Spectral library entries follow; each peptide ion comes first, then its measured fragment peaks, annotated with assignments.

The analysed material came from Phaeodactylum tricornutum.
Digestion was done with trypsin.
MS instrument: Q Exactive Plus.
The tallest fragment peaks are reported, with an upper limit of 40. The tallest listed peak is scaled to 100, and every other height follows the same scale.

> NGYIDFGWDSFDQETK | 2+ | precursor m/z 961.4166
136.076	100	imm(Y)
144.076	9	a2
147.112	7	y1
159.091	9	imm(W)
172.071	33	b2
175.119	7	?
201.123	6	internal ID-CO
229.118	6	internal ID
235.107	5	internal SF
248.160	11	y2
249.160	7	?
263.102	5	internal DF
276.097	9	?
290.114	6	?
294.144	6	?
300.119	5	?
301.115	5	?
307.140	7	a3
317.123	7	b3-H2O
318.108	13	b3-NH3
335.134	96	b3
359.195	7	y3-H2O
377.203	5	y3
392.184	6	internal YID
437.180	4	?
487.253	8	y4-H2O
488.237	12	y4-NH3
505.260	15	y4
506.201	5	internal DFGW
620.288	17	y5
767.355	9	y6
854.387	26	y7
969.413	19	y8
1155.493	11	?
1185.601	6	?
1212.517	31	y10
1359.588	16	y11
1474.610	20	y12
1484.812	4	?
1587.690	11	y13
ID confidence: high, 99%

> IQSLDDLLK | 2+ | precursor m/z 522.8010
84.045	3	imm(Q-NH3)
84.081	6	imm(K-NH3)
86.097	100	imm(L/I)
101.071	2	imm(Q)
110.071	2	?
120.080	7	?
129.102	7	y1-H2O
130.086	4	y1-NH3
131.117	18	?
136.075	3	?
144.101	1	?
147.112	9	y1
159.091	5	?
173.128	2	internal SL-CO
175.118	2	?
201.122	5	internal SL
208.096	3	?
214.154	2	a2
225.122	7	b2-NH3
229.117	2	internal LD
242.149	8	b2
244.164	4	?
260.195	6	y2
316.148	2	internal SLD
344.144	4	internal LDD
373.279	5	y3
413.165	3	?
431.175	7	internal SLDD
457.251	7	y8-H2O(2+)
488.307	5	y4
516.264	3	?
526.247	3	?
540.277	1	?
542.206	4	?
544.258	5	?
603.331	4	y5
654.304	2	b6-H2O
716.417	2	y6
803.446	18	y7
914.480	5	y8-NH3
ID confidence: high, 99%